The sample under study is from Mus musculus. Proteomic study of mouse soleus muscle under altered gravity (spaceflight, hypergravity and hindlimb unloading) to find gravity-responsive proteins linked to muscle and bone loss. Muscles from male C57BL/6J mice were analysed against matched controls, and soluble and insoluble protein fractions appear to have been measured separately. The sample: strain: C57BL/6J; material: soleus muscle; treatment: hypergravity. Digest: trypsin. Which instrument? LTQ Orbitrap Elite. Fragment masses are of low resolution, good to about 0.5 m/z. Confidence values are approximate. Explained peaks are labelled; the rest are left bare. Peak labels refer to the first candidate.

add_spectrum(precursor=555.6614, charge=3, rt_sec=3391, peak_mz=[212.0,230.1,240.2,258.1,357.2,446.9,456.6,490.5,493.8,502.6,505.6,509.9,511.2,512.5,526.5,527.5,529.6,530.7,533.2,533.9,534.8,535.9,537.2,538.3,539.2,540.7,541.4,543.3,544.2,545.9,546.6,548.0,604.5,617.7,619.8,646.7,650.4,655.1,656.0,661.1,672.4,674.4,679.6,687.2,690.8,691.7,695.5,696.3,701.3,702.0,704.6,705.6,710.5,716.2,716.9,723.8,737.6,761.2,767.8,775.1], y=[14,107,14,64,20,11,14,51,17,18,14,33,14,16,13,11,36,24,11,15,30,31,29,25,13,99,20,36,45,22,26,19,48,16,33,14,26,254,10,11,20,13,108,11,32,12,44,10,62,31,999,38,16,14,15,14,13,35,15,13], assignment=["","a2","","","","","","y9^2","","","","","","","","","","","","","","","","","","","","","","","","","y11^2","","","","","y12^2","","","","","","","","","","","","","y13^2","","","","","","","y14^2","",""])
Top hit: (cam)-SLVTLDGGKLIHVQK
Assignment confidence: 0.75
Runners-up: none close